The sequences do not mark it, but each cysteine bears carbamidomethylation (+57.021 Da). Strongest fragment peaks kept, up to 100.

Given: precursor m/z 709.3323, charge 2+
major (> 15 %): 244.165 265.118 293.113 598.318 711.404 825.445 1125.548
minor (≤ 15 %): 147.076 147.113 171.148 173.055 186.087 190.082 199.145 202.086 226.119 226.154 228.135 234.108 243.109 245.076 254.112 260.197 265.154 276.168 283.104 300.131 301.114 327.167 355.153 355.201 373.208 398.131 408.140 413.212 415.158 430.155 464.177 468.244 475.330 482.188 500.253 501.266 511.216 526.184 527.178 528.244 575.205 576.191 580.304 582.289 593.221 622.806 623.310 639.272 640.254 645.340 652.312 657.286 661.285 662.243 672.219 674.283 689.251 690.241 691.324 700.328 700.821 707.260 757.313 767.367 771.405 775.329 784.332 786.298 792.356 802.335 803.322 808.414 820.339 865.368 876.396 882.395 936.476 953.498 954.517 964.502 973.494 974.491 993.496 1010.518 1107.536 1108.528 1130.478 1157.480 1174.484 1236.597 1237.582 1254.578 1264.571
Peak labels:
- y1, 147.11
- y2, 244.17
- y3, 373.21
- y5, 501.27
- y6, 598.32
- y7, 711.40
- y8, 825.45
- y9, 953.50
- y10, 1010.52
- y11, 1125.55
- y12, 1254.58
- b2, 293.11
- b3, 408.14
- b5, 593.22
- b6, 707.26
- b7, 820.34
- b11, 1174.48
- y2-18, 226.15
- y3-18, 355.20
- y6-18, 580.30
- y8-17, 808.41
- y9-17, 936.48
- y9-18^2+, 468.24
- y10-17, 993.50
- y11-18, 1107.54
- y11-17, 1108.53
- y12-18, 1236.60
- y12-17, 1237.58
- b5-18, 575.21
- b5-17, 576.19
- b6-18, 689.25
- b6-17, 690.24
- b7-18, 802.34
- b7-17, 803.32
- b11-17, 1157.48
- a2, 265.12
- a7, 792.36
- prec-18^2+, 700.33
- prec-17^2+, 700.82
- int. DG, 173.06
- int. GQ, 186.09
- int. PGA, 226.12
- int. NL, 228.14
- int. QN, 243.11
- int. ED, 245.08
- int. GQN, 300.13
- int. DGQ, 301.11
- int. GQNL, 413.21
- int. DGQN, 415.16
- int. EDGQ, 430.16
Ranked matches:
#1 YEDGQNLPGAEPK | 99%
Mods: none; Molecular formula: C61H92N16O23; Monoisotopic mass: 1416.6521 Da; Share of listed intensity explained: 79%; Bonds covered: 11 of 12; Order not fixed by the main ion series: G9-A10

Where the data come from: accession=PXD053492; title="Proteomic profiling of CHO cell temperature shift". The biological material was derived from Cricetulus griseus. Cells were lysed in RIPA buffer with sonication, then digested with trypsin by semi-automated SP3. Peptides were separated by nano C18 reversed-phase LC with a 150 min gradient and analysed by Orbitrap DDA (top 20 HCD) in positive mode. Experimental condition: strain: CHO-K1 (monoclonal antibody producing); material: cells; medium: SFM-II; treatment: temperature shift to 31 °C. Digestion of the proteins employed trypsin. The peptide ions were fragmented by HCD; the mass spectrometer was Orbitrap Eclipse.